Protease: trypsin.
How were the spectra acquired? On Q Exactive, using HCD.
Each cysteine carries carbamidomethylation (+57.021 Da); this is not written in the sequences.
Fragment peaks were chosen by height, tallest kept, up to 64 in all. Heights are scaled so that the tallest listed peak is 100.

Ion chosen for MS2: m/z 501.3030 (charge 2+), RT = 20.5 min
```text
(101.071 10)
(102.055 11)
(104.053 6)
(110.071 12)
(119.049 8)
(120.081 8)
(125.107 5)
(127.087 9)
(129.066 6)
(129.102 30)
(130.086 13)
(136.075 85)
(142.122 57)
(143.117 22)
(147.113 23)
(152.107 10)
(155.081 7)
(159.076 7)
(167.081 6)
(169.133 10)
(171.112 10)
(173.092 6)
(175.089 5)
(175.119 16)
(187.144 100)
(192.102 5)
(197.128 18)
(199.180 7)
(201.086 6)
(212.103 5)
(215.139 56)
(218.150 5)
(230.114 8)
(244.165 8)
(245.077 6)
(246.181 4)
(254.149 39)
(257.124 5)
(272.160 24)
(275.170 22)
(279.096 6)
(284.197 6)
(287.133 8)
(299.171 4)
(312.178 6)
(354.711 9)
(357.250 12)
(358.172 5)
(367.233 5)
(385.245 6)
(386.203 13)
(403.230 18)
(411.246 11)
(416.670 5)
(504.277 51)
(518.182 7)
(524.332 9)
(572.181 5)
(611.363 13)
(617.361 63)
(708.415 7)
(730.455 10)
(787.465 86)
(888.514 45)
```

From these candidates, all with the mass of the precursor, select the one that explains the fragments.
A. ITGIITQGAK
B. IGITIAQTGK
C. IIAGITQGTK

ITGIITQGAK, candidate A.

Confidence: almost certain
Explained peaks:
mz,ion
187.14,a2
787.47,y8
617.36,y6
215.14,b2
504.28,y5
888.51,y9
254.15,b3-H2O
129.10,y1-H2O
272.16,b3
147.11,y1
143.12,internal-GI-CO
275.17,y3
197.13,b2-H2O
403.23,y4
386.20,y4-NH3
130.09,y1-NH3
357.25,a4
171.11,internal-GI
101.07,Imm-Q
230.11,internal-TQ
244.17,a3
287.13,internal-TQG
159.08,internal-TG
284.20,internal-GII
385.25,b4
129.07,internal-GA
358.17,internal-TQGA
212.10,internal-TQ-H2O
218.15,y2
367.23,b4-H2O
257.12,internal-QGA